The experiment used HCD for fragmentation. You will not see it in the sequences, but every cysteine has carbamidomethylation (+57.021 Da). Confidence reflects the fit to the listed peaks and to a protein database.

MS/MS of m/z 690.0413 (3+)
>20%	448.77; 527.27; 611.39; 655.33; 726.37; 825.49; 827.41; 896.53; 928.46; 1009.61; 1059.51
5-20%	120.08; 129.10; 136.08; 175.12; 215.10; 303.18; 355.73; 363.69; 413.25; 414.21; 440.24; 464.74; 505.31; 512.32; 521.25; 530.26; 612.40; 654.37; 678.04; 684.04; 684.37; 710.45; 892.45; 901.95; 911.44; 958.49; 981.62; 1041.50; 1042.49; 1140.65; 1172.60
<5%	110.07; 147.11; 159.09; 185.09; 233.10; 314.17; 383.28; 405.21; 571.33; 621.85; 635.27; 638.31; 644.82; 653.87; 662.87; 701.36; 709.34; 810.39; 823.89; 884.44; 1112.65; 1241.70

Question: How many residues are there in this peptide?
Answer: 18 residues in total.

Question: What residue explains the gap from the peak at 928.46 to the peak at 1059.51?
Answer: For a gap of 131.05, the match is methionine (M), with residue mass 131.04.

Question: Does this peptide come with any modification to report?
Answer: No, there is none to report.

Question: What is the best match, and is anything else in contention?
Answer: RIIEVVDAIMTTAQSHQR
Conf.: 99%
Lower-ranked matches: none

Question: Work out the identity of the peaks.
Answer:
mz,ion
110.07,immonium H
175.12,y(1)
215.10,int VD
233.10,int MT
303.18,y(2)
314.17,int VVD
355.73,b(6)++
363.69,y(6)++
383.28,b(3)
405.21,y(7)-H2O++
413.25,b(7)++
414.21,y(7)++
440.24,y(3)
448.77,b(8)++
464.74,y(8)++
505.31,b(9)++
512.32,b(4)
521.25,y(9)-H2O++
527.27,y(4)
530.26,y(9)++
611.39,b(5)
638.31,y(5)-NH3
655.33,y(5)
662.87,b(12)-H2O++
684.04,precursor-H2O+++
684.37,precursor-NH3+++
709.34,y(6)-NH3
710.45,b(6)
726.37,y(6)
810.39,y(7)-NH3
825.49,b(7)
827.41,y(7)
896.53,b(8)
911.44,y(8)-NH3
928.46,y(8)
981.62,a(9)
1009.61,b(9)
1041.50,y(9)-H2O
1042.49,y(9)-NH3
1059.51,y(9)
1112.65,a(10)
1140.65,b(10)
1172.60,y(10)
1241.70,b(11)

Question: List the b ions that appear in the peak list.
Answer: b3, b4, b5, b6, b7, b8, b9, b10 and b11.